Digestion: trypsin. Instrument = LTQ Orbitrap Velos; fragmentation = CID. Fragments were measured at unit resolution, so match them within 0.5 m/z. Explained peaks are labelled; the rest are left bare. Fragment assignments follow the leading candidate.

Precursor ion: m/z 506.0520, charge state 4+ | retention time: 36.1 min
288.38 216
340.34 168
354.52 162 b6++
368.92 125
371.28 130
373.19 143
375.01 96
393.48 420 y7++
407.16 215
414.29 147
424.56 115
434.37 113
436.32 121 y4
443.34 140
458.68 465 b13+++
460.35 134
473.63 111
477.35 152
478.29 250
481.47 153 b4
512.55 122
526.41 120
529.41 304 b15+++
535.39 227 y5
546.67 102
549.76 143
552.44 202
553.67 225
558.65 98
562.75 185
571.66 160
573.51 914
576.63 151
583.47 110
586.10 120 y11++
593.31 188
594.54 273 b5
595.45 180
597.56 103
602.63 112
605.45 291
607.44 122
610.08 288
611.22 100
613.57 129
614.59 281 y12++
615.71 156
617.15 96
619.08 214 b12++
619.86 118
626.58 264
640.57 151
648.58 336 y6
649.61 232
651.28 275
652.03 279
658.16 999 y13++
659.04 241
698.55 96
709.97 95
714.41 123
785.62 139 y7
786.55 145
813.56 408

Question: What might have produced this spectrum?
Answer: RPVKLLSGGNTLHLVSTTK
Probability correct: 99%

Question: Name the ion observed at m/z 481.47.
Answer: The peak at m/z 481.47 belongs to b4, i.e. the first 4 residues (RPVK), charge 1+.

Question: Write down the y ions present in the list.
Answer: y4, y5, y6, y7, y11, y12 and y13.

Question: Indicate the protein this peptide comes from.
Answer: Apolipoprotein B-100 (APOB, P04114), residues 931 to 949.

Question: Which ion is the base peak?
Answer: The peak at m/z 658.16 belongs to y13++, i.e. the last 13 residues (SGGNTLHLVSTTK), charge 2+.